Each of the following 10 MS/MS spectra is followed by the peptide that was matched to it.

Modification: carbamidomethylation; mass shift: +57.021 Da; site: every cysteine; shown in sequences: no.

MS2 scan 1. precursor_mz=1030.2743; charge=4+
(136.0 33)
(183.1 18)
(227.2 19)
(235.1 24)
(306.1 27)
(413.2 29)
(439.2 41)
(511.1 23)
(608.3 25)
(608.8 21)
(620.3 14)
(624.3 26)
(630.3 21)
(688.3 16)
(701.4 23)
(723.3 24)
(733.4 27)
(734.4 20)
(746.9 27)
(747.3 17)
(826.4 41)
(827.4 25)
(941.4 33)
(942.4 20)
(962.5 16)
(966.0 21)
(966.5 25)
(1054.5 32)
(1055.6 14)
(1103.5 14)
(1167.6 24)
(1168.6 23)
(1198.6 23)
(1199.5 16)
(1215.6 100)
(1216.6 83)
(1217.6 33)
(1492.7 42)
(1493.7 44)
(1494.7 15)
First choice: LLANAHLPGTDLTGAM(ox)LPEADFYQAYLPGVNFAGANLQK, 0.90
Share of listed intensity explained: 32%
Protein: Pentapeptide repeat (Tery_4286, Q10WU2)
Peaks accounted for: y12+ = 1215.6, immonium Y = 136.0, b7+ = 733.4, b19++ = 966.5, y12++ = 608.3, b15++ = 723.3, y7+ = 701.4, y6+ = 630.3, b2+ = 227.2, y9+ = 962.5, b14++ = 688.3, b11+ = 1103.5, b6+ = 620.3

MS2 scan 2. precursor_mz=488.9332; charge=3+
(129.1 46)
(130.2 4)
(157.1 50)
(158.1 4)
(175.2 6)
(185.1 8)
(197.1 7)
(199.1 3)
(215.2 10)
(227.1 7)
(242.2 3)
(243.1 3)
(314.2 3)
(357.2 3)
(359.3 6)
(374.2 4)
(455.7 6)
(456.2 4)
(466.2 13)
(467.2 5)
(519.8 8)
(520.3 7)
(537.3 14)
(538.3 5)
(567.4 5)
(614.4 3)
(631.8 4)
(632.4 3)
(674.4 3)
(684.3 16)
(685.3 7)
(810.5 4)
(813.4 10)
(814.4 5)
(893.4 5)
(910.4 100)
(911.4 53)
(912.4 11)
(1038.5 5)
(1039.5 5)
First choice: AIEIKPEFAGAYR, 0.99
Share of listed intensity explained: 67%
Protein: Glycosyl transferase, family 2 (Tery_2707, Q111C8)
Peaks accounted for: y8+ = 910.4, y8+ iso1 = 911.4, a2+ or y1-H2O+ = 157.1, y6+ = 684.3, y5+ = 537.3, y4+ = 466.2, y7+ = 813.4, b2+ = 185.1, y6+ iso1 = 685.3, y1+ = 175.2, y10-H2O++ = 567.4, y4+ iso1 = 467.2, b10-NH3+ = 1039.5, y7+ iso1 = 814.4, y9+ = 1038.5, y8-NH3+ = 893.4, y11-H2O++ = 631.8, b3+ = 314.2

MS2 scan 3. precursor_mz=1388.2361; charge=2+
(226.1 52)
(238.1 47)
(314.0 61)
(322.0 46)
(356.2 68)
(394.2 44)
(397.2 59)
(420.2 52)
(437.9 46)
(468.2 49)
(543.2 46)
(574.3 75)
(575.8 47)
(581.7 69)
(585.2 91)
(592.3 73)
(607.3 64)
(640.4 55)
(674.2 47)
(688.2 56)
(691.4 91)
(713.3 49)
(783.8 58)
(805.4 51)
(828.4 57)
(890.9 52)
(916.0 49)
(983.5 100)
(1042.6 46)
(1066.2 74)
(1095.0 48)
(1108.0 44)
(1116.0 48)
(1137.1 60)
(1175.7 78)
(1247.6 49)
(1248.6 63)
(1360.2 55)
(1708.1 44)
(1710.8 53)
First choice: VGLFAPQAGGAVMIESGDTAVLVTATTAK, 0.90
Share of listed intensity explained: 17%
Protein: Polyribonucleotide nucleotidyltransferase (pnp, Q115K2)
Peaks accounted for: y7+ = 691.4, b6+ = 585.2, y6+ = 592.3, y4+ = 420.2, b7+ = 713.3, y13+ = 1247.6

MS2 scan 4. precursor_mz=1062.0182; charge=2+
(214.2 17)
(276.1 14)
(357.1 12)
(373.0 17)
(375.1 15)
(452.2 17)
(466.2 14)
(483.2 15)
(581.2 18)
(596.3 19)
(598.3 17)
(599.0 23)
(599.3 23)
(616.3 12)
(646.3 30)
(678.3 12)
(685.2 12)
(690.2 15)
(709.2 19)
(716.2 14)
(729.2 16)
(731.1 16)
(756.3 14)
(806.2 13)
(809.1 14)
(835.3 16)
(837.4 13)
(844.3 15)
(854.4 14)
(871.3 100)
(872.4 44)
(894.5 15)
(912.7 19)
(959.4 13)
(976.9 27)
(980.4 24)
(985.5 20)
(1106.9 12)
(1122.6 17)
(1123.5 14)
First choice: QLDSGDVFNYLPQEQIEK, 0.90
Share of listed intensity explained: 48%
Protein: TM2 domain containing protein+B7201 (Tery_2399, Q112F7)
Peaks accounted for: y7+ = 871.3, y7+ iso1 = 872.4, y5+ = 646.3, b6-NH3+ = 599.3, a2+ = 214.2, b10-NH3+ = 1122.6, b6-H2O+ = 598.3, b5-H2O+ = 483.2, b8-H2O+ = 844.3, y7-NH3+ = 854.4, y6-H2O+ = 756.3, y2+ = 276.1, b10-NH3+ iso1 = 1123.5, b9-NH3+ = 959.4, b6+ = 616.3, b3+ = 357.1

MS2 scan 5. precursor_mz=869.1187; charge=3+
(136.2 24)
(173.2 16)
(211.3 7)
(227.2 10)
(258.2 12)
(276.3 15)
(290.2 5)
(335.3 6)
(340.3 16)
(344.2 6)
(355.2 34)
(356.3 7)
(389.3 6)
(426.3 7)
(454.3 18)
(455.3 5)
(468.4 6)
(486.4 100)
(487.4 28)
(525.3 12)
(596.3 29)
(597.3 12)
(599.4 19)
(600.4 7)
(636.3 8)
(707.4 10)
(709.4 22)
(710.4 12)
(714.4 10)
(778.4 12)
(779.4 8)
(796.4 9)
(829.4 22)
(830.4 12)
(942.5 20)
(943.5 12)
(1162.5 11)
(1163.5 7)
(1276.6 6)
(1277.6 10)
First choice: SLPEQVAAIYSGINGYLDDIPLEK, 0.90
Share of listed intensity explained: 62%
Protein: ATP synthase subunit alpha (atpA, Q112Z6)
Peaks accounted for: y4+ = 486.4, y4+ iso1 = 487.4, immonium Y = 136.2, y7+ = 829.4, y8+ = 942.5, y5+ = 599.4, a2+ = 173.2, y2+ = 276.3, y7+ iso1 = 830.4, y8+ iso1 = 943.5, b8-H2O+ = 778.4, y2-H2O+ = 258.2, y10+ = 1162.5, y6+ = 714.4, b7-H2O+ = 707.4, b8+ = 796.4, b6-H2O+ = 636.3, y10+ iso1 = 1163.5, y5+ iso1 = 600.4, y11+ = 1276.6, y3+ = 389.3, y4-H2O+ = 468.4

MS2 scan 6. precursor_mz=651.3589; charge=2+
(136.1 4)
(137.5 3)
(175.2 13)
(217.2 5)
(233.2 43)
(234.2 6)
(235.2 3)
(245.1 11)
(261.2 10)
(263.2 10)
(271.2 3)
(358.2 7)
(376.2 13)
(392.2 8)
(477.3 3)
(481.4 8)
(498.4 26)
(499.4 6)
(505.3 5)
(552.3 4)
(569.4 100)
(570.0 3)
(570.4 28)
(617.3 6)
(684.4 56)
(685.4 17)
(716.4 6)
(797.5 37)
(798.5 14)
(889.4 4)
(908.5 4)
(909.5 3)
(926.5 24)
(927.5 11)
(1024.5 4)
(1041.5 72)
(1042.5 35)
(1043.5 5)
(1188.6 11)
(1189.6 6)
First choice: LFDELDAPILR, 0.99
Share of listed intensity explained: 85%
Protein: Transketolase, central region (Tery_5078, Q10UU3)
Peaks accounted for: y5+ = 569.4, y9+ = 1041.5, y6+ = 684.4, a2+ = 233.2, y7+ = 797.5, y9+ iso1 = 1042.5, y4+ = 498.4, y8+ = 926.5, y6+ iso1 = 685.4, y7+ iso1 = 798.5, b3+ = 376.2, y1+ = 175.2, y8+ iso1 = 927.5, y10+ = 1188.6, b2+ = 261.2, y4-NH3+ = 481.4, b3-H2O+ = 358.2, y4+ iso1 = 499.4, y10+ iso1 = 1189.6, b6-NH3+ = 716.4, b4+ = 505.3, y8-H2O+ = 908.5, y5-NH3+ = 552.3, y9-NH3+ = 1024.5, y2-NH3+ = 271.2, a4+ = 477.3

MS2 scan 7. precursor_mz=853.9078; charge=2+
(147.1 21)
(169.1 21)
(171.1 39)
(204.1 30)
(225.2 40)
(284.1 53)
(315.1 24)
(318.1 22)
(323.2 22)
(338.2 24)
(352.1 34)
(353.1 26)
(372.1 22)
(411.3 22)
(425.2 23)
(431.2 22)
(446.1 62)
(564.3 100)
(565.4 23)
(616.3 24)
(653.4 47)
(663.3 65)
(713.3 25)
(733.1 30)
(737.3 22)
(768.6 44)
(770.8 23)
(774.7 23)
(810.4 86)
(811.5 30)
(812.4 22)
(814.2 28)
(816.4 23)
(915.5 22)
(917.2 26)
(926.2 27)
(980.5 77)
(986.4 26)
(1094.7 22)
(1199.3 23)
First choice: SHLSEVEITACFDAK, 0.95
Share of listed intensity explained: 20%
Protein: Adenylosuccinate lyase (Tery_4169, Q10X49)
Peaks accounted for: y14++ = 810.4, b6+ = 653.4, b2+ = 225.2, b3+ = 338.2, y3-H2O+ = 315.1, b4+ = 425.2, y1+ = 147.1

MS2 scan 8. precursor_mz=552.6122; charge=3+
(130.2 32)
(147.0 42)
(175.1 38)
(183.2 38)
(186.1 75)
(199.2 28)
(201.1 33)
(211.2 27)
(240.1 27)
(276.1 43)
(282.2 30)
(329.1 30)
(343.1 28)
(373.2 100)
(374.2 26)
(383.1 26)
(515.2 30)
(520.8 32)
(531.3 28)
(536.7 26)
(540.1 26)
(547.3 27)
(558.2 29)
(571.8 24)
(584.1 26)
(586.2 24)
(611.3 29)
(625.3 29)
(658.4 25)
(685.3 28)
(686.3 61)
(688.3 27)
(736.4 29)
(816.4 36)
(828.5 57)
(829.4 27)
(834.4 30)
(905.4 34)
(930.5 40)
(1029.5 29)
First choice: ANVNDIVNKAEDPEK, 0.99
Share of listed intensity explained: 39%
Protein: Phage shock protein A, PspA (Tery_4082, Q10XD3)
Peaks accounted for: y3+ = 373.2, b2+ = 186.1, y12++ = 686.3, y2+ = 276.1, y1+ = 147.0, y8+ = 930.5, y7+ = 816.4, y9++ = 515.2, y9+ = 1029.5, y6+ = 688.3, y3+ iso1 = 374.2, y10++ = 571.8

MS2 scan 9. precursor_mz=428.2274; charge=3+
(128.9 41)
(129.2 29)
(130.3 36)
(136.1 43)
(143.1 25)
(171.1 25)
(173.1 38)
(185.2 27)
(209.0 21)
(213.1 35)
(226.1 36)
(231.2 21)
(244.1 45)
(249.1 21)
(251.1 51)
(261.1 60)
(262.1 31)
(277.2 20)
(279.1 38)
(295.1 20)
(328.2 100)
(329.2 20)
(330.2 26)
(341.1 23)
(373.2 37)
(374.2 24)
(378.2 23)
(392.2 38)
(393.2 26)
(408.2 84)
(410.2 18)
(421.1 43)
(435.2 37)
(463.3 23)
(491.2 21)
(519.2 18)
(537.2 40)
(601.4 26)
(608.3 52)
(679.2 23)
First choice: IVDYLAAEFNK, 0.99
Share of listed intensity explained: 38%
Protein: Chaperone protein DnaK (dnaK, Q116E2)
Peaks accounted for: b3+ = 328.2, y3+ = 408.2, y2+ = 261.1, y5+ = 608.3, immonium Y = 136.1, y4+ = 537.2, b2+ = 213.1, a2+ = 185.2, a4+ = 463.3, y6+ = 679.2, b4+ = 491.2, y4-H2O+ = 519.2

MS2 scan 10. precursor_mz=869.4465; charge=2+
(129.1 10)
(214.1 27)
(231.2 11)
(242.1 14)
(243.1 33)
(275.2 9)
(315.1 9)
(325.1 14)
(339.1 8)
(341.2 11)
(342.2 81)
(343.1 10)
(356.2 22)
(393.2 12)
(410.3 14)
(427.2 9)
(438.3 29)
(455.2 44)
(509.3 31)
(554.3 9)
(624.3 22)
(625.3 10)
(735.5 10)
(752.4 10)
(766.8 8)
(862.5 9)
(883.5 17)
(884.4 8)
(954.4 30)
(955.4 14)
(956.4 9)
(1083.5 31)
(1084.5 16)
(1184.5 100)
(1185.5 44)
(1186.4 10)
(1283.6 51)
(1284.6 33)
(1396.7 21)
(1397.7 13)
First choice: VNQLVTEAMQDAYKK, 0.99
Share of listed intensity explained: 79%
Protein: Nucleoid-associated protein Tery_4027 (Tery_4027, Q10XH9)
Peaks accounted for: y10+ = 1184.5, b3+ = 342.2, y11+ = 1283.6, y10+ iso1 = 1185.5, b4+ = 455.2, y11+ iso1 = 1284.6, y9+ = 1083.5, y4+ = 509.3, y8+ = 954.4, y3+ or b4-NH3+ = 438.3, b2+ = 214.1, y5+ = 624.3, y12+ = 1396.7, y7+ = 883.5, y9+ iso1 = 1084.5, b3-NH3+ = 325.1, y8+ iso1 = 955.4, y12+ iso1 = 1397.7, y1-H2O+ = 129.1, y6-NH3+ = 735.5, y6+ = 752.4, y5+ iso1 = 625.3, a4+ = 427.2, y2+ = 275.2, b5+ = 554.3, y7+ iso1 = 884.4

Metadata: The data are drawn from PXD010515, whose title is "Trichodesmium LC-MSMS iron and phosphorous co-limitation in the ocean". The sample analysed here came from Trichodesmium erythraeum IMS101. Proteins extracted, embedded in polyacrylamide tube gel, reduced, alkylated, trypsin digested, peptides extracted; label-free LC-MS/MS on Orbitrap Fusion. Digested with trypsin. The instrument in this experiment was Orbitrap Fusion. The fragment scans are low resolution (about ±0.5 m/z).